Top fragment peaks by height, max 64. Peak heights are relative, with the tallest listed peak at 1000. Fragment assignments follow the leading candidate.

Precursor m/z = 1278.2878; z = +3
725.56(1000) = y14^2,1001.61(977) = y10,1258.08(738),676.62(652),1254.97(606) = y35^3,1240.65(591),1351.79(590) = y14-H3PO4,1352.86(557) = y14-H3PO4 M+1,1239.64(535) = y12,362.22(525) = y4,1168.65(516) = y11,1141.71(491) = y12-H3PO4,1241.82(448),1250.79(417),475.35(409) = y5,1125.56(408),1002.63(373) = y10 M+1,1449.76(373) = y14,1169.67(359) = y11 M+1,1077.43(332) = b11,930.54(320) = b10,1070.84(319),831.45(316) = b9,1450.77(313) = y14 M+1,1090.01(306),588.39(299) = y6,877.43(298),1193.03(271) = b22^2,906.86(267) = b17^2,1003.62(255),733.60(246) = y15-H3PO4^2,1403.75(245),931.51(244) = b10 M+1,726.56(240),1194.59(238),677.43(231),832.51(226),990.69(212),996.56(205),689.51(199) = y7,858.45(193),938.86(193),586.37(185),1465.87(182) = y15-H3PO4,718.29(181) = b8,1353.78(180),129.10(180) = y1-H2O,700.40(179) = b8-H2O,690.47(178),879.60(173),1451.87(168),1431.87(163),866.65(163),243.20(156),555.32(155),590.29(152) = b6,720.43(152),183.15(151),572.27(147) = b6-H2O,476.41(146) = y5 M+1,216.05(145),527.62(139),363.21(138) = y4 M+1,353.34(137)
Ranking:
1) ADTSSQGALVFLSKDYEIESQNPLAS[Phospho]PTNTLLGSAK (fairly high)
Calculated monoisotopic mass: 3831.8456 Da | Intensity explained: 57% | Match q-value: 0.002 | Species: Homo sapiens

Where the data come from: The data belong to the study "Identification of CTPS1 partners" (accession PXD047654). The sample derives from Homo sapiens. Conditions of this sample: strain: HEK293T; material: cells; extract: GFP-Trap immunoprecipitate, on-bead tryptic digest. The peptides come from proteins digested with trypsin. Acquired on Orbitrap Fusion with HCD. MS2 resolution: low (0.5 m/z tolerance).